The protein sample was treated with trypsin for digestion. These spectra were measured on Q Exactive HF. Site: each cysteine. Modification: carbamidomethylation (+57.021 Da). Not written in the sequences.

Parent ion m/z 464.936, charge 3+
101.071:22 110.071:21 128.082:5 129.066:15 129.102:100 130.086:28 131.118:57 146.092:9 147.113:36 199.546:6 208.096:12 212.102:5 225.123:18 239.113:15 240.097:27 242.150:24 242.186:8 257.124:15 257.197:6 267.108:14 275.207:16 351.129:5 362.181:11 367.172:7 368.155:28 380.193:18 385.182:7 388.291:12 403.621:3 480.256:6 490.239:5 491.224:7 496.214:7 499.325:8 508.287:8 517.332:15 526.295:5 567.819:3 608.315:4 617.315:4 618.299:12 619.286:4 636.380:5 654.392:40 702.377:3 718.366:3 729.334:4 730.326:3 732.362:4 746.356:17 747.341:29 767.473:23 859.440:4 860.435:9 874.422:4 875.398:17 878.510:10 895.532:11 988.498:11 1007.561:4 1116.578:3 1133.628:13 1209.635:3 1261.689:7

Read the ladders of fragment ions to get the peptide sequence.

The neutral mass of the precursor (m/z 464.936, 3+) is 1391.786 Da.

y series, read from the C-terminus, starting from water plus a proton (19.018):
y1 147.113: +128.095 = K
y2 275.207: +128.094 = K
y3 388.291: +113.084 = L/I
y4 517.332: +129.041 = E
y5 654.392: +137.060 = H
y6 767.473: +113.081 = L/I
y7 895.532: +128.059 = Q
How far from the last y ion to MH+? 497.26 = an unread stretch

Partial sequence: {497.26}QLHELKK. Each L may be isoleucine.

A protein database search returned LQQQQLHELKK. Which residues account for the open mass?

LQQQ weighs 497.260, for the gap of 497.26.
Whole peptide: calculated 1391.788 Da, measured 1391.786.

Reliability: high
Matched peaks: 147.113 = y1, 275.207 = y2, 388.291 = y3, 517.332 = y4, 654.392 = y5, 767.473 = y6, 895.532 = y7, 242.150 = b2, 129.102 = y1-H2O, 130.086 = y1-NH3, 257.197 = y2-H2O, 499.325 = y4-H2O, 636.380 = y5-H2O, 878.510 = y7-NH3, 567.819 = y9-NH3 2+, 1261.689 = y10-H2O, 225.123 = b2-NH3, 480.256 = b4-H2O, 608.315 = b5-H2O, 859.440 = b7-NH3, 362.181 = int LHE-H2O, 380.193 = int LHE, 385.182 = int QQQ, 508.287 = int HELK, 101.071 = immonium Q, 110.071 = immonium H